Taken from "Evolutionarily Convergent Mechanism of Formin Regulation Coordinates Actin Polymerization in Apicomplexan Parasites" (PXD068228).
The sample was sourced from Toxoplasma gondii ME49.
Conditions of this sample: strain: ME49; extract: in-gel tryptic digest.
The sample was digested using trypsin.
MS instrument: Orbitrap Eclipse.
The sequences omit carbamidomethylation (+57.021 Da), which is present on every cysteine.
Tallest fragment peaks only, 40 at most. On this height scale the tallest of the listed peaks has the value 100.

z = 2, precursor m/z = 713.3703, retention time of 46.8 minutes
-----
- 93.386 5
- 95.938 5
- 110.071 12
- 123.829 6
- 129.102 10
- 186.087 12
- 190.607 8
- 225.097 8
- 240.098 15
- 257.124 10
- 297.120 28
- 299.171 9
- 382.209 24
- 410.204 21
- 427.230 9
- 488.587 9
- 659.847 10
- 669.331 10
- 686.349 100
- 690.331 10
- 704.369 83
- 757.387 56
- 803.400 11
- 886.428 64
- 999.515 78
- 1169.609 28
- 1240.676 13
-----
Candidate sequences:
1. QGAGLLEAPPTSER - 90%
Modifications: none
Formula: C60H100N18O22
Precursor error: +0.1 ppm
Cleavages seen: 6 of 13
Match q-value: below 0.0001
Taxon: Toxoplasma gondii
Observed mass: 1424.726 Da
Order not fixed by the main ion series: Q1-G2, G4-L5, P9-R14
Assignments:
mz,ion
186.087,b2+
240.098,b3-NH3+
257.124,b3+
297.120,b4-NH3+
299.171,int(GAGL)
410.204,b5-NH3+
427.230,b5+
686.349,y6+
704.369,parent-H2O++
757.387,y7+
886.428,y8+
999.515,y9+
1169.609,y11+